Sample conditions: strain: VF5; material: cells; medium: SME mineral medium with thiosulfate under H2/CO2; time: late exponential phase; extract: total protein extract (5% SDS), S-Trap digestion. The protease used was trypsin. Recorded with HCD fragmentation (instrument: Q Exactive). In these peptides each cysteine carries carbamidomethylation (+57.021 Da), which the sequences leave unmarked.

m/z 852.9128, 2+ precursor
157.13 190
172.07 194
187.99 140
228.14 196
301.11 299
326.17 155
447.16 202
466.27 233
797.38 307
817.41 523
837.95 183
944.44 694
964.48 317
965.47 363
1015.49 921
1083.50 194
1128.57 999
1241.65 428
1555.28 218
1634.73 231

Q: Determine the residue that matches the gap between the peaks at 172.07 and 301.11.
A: The separation is 129.04, consistent with glutamate (E) at residue mass 129.04.

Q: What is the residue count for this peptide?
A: It contains 14 residues.

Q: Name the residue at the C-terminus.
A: K = lysine.

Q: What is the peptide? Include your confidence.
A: GNEYLLAFTDDYRK
Certainty: 0.99

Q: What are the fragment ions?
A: b2 at 172.07 | b3 at 301.11 | y3 at 466.27 | y6 at 797.38 | y7 at 944.44 | y8 at 1015.49 | y9 at 1128.57 | y10 at 1241.65

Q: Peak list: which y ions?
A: y3, y6, y7, y8, y9 and y10.

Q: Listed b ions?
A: b2 and b3.

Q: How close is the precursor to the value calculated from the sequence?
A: The theoretical value, m/z 852.9150, yields a relative error of -2.6 ppm.